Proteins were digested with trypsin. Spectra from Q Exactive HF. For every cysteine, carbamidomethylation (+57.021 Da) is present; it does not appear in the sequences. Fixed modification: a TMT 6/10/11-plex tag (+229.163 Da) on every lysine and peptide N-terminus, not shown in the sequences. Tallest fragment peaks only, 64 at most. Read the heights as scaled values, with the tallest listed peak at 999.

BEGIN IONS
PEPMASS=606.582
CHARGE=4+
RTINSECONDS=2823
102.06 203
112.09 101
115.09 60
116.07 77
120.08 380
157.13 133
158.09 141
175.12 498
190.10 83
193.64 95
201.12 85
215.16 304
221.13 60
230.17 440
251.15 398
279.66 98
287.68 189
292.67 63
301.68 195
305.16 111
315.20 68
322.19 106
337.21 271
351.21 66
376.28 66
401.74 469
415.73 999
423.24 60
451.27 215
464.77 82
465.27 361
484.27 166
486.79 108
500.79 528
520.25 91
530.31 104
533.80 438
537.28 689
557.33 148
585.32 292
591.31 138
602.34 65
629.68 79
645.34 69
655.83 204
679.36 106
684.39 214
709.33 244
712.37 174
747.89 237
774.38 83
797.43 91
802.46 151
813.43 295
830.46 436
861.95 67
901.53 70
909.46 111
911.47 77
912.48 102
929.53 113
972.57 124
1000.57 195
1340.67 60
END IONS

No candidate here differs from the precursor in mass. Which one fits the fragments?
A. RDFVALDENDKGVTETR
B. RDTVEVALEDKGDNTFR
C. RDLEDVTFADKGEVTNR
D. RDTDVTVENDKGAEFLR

Choice B, RDTVEVALEDKGDNTFR.

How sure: almost certain
Ion assignments:
102.06,immonium E
112.09,immonium R-NH3
120.08,immonium F
158.09,y1-NH3
175.12,y1
193.64,b1++
201.12,internal TV
230.17,tag ion
251.15,b2++
292.67,b3-H2O++
301.68,b3++
305.16,y2-NH3
322.19,y2
351.21,b4++
415.73,b5++
423.24,y3
465.27,b6++
484.27,b2-NH3
500.79,b7++
520.25,y4-NH3
530.31,internal DKG
533.80,y7++
537.28,y4
557.33,b8++
585.32,b3-NH3
591.31,y8++
602.34,b3
629.68,b13+++
645.34,internal DKGD
655.83,y9++
679.36,b10++
684.39,b4-NH3
709.33,y6
712.37,y10++
747.89,y11++
797.43,y12++
802.46,a5
813.43,b5-NH3
830.46,b5
861.95,y13++
901.53,a6
929.53,b6
972.57,a7
1000.57,b7